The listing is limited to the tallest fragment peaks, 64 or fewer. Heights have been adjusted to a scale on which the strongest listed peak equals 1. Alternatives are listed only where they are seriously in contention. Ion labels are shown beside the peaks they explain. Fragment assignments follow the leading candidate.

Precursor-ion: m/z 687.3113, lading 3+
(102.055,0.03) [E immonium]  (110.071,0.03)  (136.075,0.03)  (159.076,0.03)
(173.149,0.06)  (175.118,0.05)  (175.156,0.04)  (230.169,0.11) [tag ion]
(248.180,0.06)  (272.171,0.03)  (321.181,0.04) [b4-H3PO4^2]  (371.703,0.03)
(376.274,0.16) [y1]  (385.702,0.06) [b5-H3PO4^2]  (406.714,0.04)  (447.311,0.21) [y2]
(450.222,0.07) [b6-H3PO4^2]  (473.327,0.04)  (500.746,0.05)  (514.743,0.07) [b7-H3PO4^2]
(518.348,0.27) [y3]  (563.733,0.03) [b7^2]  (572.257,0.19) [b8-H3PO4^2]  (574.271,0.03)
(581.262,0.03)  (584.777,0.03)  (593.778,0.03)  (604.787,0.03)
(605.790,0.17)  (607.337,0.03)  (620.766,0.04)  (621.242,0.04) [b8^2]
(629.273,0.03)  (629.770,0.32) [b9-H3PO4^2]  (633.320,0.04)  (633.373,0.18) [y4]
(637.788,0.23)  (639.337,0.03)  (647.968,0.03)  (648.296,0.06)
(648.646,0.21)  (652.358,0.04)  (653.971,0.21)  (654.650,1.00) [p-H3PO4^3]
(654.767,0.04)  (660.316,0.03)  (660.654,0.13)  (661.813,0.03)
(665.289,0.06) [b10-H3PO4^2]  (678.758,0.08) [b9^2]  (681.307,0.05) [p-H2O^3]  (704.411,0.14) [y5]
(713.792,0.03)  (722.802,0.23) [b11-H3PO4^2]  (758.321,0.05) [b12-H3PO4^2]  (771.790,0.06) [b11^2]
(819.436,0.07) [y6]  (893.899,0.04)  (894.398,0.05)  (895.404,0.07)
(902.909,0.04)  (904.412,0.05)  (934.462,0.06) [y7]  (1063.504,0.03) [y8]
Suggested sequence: [TMT6plex]-S[Phospho]RGEEEEDDADAAK[TMT6plex] (confident)
Elemental formula: C74[13C]8H133N20[15N]2O37P | Theoretical neutral mass: 2058.9149 Da | Error: -1.4 ppm | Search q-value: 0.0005 | From protein: Eukaryotic translation initiation factor 4 gamma 1a (eif4g1a, A1L1W1) | Location: 711-724 | Organism: Danio rerio | Measured neutral mass: 2058.912 Da | Residues the ladder does not order: S1-E6

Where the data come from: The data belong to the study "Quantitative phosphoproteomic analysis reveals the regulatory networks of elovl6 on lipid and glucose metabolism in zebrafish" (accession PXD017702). Source species: Danio rerio. Sample conditions: material: liver; extract: IMAC phosphopeptide enrichment; tmt mix: wild type and elovl6 knockout livers. Proteins were subjected to digestion with trypsin. MS instrument: Q Exactive Plus | fragmentation: HCD.